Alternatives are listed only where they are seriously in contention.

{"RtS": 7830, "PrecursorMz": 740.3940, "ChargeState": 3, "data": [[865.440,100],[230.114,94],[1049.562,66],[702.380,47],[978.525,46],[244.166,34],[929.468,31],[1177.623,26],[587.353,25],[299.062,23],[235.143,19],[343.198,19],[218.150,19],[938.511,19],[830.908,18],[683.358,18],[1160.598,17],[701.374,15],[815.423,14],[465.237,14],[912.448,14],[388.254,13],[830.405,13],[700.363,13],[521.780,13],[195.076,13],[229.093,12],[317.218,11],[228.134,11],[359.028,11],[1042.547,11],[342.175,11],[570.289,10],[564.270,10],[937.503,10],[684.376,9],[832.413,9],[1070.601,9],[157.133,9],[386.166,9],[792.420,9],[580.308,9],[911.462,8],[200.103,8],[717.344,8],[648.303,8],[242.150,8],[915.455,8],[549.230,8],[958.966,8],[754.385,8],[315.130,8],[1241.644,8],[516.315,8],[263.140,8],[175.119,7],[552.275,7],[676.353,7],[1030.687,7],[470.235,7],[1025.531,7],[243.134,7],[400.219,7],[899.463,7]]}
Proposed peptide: TQIGSTINNLQAIYDAQAVAK, almost certain
Formula: C96H159N27O33
Monoisotopic mass: 2218.1594 Da
Explained intensity: 64%
Species: Aquifex aeolicus
Assigned peaks:
218.150	y2
317.218	y3
388.254	y4
516.315	y5
587.353	y6
702.380	y7
865.440	y8
978.525	y9
1049.562	y10
1177.623	y11
230.114	b2
343.198	b3
400.219	b4
815.423	b8
929.468	b9
1042.547	b10
1241.644	b12
1160.598	y11-17
580.308	y11-18^2
570.289	b6-18
911.462	b9-18
912.448	b9-17
1025.531	b10-17
200.103	int. QA
228.134	int. IN
229.093	int. NN
242.150	int. QI
315.130	int. DAQ
342.175	int. INN
386.166	int. DAQA
470.235	int. NNLQ

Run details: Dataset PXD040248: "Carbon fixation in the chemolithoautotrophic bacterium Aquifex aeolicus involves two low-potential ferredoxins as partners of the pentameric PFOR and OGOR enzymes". Sampled organism(s): Aquifex aeolicus. Sample details: strain: VF5; material: cells; medium: SME mineral medium with H2/CO2 and thiosulfate; time: late exponential phase; extract: soluble fraction. Protein cleavage by trypsin. Mass spectrometer Q Exactive, fragmentation HCD.